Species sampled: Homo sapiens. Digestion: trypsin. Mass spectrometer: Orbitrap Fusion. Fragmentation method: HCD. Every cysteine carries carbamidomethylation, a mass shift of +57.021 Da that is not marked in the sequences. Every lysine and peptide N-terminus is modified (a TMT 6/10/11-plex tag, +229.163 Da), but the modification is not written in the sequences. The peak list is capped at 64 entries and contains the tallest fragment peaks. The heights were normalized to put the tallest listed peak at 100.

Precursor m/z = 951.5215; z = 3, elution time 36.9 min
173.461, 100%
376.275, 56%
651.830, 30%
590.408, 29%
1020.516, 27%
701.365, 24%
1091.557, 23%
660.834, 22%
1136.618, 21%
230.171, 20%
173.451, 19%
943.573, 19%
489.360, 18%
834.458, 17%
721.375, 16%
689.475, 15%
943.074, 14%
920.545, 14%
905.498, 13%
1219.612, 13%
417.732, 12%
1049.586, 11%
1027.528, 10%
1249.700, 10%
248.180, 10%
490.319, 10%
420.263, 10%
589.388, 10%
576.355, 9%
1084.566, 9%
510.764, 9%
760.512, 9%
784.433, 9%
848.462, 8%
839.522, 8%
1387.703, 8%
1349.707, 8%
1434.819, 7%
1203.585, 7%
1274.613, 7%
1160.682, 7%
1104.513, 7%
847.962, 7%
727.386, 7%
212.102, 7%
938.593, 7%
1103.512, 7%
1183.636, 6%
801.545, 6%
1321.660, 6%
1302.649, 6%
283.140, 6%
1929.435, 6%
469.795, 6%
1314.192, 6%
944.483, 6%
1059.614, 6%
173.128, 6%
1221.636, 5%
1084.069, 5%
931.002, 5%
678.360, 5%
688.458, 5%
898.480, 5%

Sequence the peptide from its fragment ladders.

Taking the precursor at m/z 951.5215 with its charge of 3+, we get a neutral mass of 2851.543 Da.

y ladder, read from the C-terminal end, beginning with water plus a proton (19.018):
y1 376.275: +357.257 = K(+229.16)
y2 489.360: +113.085 = L/I
y3 590.408: +101.048 = T
y4 689.475: +99.067 = V
y5 760.512: +71.037 = A
y6 920.545: +160.033 = C(+57.02)
y7 1049.586: +129.041 = E
y8 1136.618: +87.032 = S
y9 1249.700: +113.082 = L/I
The gap from the last y ion to the whole peptide (MH+) is 1602.85, which corresponds to a gap of unknown composition

Here is the b series, read from the N-terminus and starting from a proton (1.007):
b? 721.375: +720.368 = a gap of unknown composition
b? 834.458: +113.083 = L/I
b? 905.498: +71.040 = A
b? 1020.516: +115.018 = D
b? 1091.557: +71.041 = A
b? 1219.612: +128.055 = Q

Across the two ladders, b 1219.612 to the complement of y 1249.700: 384.25 = a gap of unknown composition

From these steps alone: [gap 720.368]LADAQ[gap 384.25]LSECAVTLK. Each L may be isoleucine.

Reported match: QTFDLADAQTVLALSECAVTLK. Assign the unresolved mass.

- (+229.16)-QTFD: calculated 720.365, observed 720.368
- TVLA: calculated 384.237, observed 384.25
The whole peptide comes to 2851.541 Da, against 2851.543 measured.

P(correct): 0.99
Marked peaks: tag ion (230.171), y1 (376.275), y2 (489.360), y3 (590.408), y4 (689.475), b4 (721.375), y5 (760.512), b5 (834.458), b6 (905.498), y6 (920.545), b7 (1020.516), y7 (1049.586), b8 (1091.557), y8 (1136.618), b9 (1219.612), y9 (1249.700), b10-H2O (1302.649)